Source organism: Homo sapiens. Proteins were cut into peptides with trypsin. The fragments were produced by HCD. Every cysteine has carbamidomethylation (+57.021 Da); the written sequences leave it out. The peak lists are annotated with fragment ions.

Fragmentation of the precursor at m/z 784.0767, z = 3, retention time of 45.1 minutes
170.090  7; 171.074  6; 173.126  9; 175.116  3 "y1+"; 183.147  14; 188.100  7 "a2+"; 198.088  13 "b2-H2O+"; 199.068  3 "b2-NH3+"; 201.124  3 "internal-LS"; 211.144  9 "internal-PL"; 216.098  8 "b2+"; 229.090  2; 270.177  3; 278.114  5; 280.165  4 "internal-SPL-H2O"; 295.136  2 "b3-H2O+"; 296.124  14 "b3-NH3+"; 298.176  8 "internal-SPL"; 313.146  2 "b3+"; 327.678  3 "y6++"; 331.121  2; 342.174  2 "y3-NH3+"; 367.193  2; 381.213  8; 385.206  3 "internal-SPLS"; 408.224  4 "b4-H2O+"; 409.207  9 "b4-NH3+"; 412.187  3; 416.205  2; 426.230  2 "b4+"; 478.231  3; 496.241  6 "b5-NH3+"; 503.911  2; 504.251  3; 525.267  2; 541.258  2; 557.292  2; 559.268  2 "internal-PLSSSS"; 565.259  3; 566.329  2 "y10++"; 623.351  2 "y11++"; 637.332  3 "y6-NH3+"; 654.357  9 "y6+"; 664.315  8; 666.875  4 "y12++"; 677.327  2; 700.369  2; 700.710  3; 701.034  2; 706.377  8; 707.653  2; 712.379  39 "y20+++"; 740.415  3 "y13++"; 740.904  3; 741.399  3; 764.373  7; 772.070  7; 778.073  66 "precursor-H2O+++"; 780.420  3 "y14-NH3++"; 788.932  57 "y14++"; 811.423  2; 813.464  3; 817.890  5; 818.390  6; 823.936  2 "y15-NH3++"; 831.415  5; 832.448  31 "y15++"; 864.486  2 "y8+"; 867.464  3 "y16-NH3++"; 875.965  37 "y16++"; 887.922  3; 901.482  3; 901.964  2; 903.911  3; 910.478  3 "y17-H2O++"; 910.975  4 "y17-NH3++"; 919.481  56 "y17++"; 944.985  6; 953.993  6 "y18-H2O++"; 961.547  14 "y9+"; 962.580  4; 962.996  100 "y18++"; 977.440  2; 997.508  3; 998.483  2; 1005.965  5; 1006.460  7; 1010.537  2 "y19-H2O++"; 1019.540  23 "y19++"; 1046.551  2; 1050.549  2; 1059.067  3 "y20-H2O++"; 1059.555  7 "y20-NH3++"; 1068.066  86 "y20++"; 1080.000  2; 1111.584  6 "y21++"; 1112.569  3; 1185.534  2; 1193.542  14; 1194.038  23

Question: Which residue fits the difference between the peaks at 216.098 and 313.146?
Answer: The observed gap, 97.048, agrees with the residue mass of proline (P), 97.053.

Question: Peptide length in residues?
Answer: It has 22 residues.

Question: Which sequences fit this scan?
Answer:
1. QSPLSSSSPFSNR(+14.02)PPLPPTPSR: 99%